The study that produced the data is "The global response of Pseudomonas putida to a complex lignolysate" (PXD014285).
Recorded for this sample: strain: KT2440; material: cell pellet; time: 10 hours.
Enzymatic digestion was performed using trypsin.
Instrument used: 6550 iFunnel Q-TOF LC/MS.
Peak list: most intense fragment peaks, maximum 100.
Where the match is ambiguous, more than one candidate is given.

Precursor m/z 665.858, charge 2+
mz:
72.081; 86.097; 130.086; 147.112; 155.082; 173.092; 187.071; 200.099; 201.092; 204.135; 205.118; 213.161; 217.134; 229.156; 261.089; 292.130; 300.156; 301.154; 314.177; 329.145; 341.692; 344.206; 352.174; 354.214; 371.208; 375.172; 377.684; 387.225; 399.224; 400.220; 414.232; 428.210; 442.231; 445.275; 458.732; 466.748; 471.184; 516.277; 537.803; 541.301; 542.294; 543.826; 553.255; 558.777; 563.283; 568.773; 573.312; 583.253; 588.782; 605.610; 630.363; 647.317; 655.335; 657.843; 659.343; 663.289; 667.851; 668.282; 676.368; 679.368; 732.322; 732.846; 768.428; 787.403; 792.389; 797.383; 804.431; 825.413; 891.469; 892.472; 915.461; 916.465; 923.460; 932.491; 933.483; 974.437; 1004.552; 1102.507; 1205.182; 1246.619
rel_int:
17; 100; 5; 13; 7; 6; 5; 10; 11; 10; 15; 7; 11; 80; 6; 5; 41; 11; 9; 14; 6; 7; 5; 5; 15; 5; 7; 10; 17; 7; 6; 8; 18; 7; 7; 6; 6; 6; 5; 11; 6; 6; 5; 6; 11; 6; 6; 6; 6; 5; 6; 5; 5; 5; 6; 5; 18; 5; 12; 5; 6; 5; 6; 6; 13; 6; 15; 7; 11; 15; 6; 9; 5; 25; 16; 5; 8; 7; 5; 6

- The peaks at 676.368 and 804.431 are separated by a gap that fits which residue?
  They sit 128.063 apart, and that matches glutamine (Q) (residue mass 128.059).

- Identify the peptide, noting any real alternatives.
  * ADLVQQLDMLGK 90%

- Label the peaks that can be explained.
  imm. L/I (86.10); b_3 (300.16); y_8 (932.49); imm. V (72.08); b_4 (399.22); y_7 (804.43); y_1 (147.11); y_6 (676.37); y_5 (563.28); y_2 (204.14); y_9^2+ (516.28); y_8^2+ (466.75); y_7-NH3 (787.40); y_6-NH3 (659.34); b_7 (768.43); y_8-NH3 (915.46); b_6 (655.34); b_2 (187.07); y_1-NH3 (130.09)
Probable co-eluting peptide: AGAEIVSFTYFK [z=2] - b_4 (329.15); b_5 (442.23); b_6 (541.30); y_6 (792.39); y_8 (1004.55)